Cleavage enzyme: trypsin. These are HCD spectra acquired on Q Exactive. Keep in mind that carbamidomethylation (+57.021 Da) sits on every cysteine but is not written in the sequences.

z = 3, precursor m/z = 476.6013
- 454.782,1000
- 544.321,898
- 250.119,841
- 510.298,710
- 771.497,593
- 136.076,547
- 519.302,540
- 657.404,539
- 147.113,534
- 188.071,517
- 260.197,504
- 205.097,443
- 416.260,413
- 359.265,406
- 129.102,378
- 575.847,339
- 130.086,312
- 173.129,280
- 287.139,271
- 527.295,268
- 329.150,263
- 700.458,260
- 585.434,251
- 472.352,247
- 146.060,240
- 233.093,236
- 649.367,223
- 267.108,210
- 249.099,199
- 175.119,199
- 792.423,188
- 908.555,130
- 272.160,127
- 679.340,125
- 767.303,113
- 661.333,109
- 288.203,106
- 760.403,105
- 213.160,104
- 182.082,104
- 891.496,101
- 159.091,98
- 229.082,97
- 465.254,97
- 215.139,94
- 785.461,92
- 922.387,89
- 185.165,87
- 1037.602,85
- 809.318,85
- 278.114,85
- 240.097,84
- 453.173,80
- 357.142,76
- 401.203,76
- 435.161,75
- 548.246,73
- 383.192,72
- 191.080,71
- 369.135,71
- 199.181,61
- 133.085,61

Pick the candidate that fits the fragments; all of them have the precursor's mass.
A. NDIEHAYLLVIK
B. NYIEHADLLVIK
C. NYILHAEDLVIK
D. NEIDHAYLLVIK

B

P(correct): 0.99
Interpreted peaks: y1-H2O = 129.102, y1-NH3 = 130.086, imm(Y) = 136.076, y1 = 147.113, int. LV-CO = 185.165, int. LV = 213.160, int. EH-H2O = 249.099, a2 = 250.119, y2 = 260.197, int. EH = 267.108, b2 = 278.114, b5++ = 329.150, y3 = 359.265, int. EHAD = 453.173, y8++ = 454.782, y4 = 472.352, y9-H2O++ = 510.298, y9++ = 519.302, y10++ = 575.847, y5 = 585.434, y6 = 700.458, y7 = 771.497, y8 = 908.555, y9 = 1037.602